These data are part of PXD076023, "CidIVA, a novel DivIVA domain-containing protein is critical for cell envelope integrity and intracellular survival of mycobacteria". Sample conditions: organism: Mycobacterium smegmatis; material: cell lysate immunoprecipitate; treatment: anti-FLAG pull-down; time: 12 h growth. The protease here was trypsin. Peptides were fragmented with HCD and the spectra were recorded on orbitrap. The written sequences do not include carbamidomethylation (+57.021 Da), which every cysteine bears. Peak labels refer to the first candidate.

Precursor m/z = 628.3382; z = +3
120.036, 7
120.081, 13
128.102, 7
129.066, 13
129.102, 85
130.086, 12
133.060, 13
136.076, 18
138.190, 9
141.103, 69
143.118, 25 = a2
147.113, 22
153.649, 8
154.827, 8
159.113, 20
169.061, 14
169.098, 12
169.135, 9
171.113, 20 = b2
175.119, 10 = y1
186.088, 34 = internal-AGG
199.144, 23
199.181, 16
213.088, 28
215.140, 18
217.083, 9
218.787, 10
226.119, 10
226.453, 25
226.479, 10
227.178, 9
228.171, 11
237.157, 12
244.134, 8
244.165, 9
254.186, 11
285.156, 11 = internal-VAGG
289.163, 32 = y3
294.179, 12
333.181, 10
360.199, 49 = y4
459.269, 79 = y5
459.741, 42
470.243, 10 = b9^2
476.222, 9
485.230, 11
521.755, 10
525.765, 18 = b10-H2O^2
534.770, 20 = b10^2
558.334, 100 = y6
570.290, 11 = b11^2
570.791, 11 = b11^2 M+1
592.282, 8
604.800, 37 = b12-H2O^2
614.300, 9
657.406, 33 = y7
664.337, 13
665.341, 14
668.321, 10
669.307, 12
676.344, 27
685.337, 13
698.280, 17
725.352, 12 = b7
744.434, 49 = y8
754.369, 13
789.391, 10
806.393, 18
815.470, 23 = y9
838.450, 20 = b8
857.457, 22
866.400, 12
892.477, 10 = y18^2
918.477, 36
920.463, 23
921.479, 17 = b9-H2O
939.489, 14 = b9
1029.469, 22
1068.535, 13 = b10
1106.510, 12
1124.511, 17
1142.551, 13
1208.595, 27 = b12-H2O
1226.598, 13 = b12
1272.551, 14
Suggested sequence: VAGDRPELTEASVVVAGGR [near certain, 99%]
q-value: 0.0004
Cleavage: one end was not made by the enzyme
Order not fixed by the main ion series: G3-E7